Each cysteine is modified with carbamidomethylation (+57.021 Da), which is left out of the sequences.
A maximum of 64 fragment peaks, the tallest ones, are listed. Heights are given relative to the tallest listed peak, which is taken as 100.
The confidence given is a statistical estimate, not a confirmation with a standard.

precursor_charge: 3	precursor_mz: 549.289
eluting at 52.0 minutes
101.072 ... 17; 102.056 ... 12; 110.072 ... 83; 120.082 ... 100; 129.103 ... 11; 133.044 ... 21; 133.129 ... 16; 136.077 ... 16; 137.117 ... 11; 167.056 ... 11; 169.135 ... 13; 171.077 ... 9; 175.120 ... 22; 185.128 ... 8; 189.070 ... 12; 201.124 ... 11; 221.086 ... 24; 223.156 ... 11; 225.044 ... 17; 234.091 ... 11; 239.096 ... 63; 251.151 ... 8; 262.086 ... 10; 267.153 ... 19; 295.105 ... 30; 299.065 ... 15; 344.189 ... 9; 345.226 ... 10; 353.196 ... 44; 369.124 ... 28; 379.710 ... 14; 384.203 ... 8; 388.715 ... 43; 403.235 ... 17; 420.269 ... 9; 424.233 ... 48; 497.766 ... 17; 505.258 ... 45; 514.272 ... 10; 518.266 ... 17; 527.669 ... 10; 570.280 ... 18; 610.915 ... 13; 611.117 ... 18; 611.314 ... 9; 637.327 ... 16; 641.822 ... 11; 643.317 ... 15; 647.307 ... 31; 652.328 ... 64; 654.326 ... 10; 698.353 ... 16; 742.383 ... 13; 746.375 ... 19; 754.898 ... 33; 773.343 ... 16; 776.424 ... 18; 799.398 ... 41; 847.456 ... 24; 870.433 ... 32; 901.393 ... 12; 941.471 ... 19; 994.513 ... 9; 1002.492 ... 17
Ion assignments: immonium H = 110.072, immonium F = 120.082, immonium C(cam) = 133.044, y1 = 175.120, a2 = 223.156, b2 = 251.151, b6-H2O 2+ = 344.189, y3 = 345.226, b6 2+ = 353.196, b7-H2O 2+ = 379.710, b7 2+ = 388.715, b8 2+ = 424.233, b9 2+ = 497.766, y4 = 505.258, y5 = 652.328, y12 2+ = 698.353, y13 2+ = 754.898, b7 = 776.424, y6 = 799.398, b8 = 847.456, y7 = 870.433, y8 = 941.471
What it could be: {"HLRNPSAAFFCVAR": "99%"}
Mods: only the fixed ones
Bond coverage: 9 of 13
From protein: Gamma-glutamylcyclotransferase (GGCT, O75223)
Position in protein: 32-45
Taxon: Homo sapiens
Precursor neutral mass: 1644.845 Da
Stretches of unproven order: R3-S6, V12-A13

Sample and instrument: organism=Homo sapiens. Conditions of this sample: extract: whole proteome; method: triplex SILAC (light/medium/heavy), basic reversed-phase fractionation, Q Exactive; silac mix: light DMSO, medium lenalidomide 1 uM, heavy lenalidomide 10 uM; fraction: 24. The peptide ions were fragmented by HCD.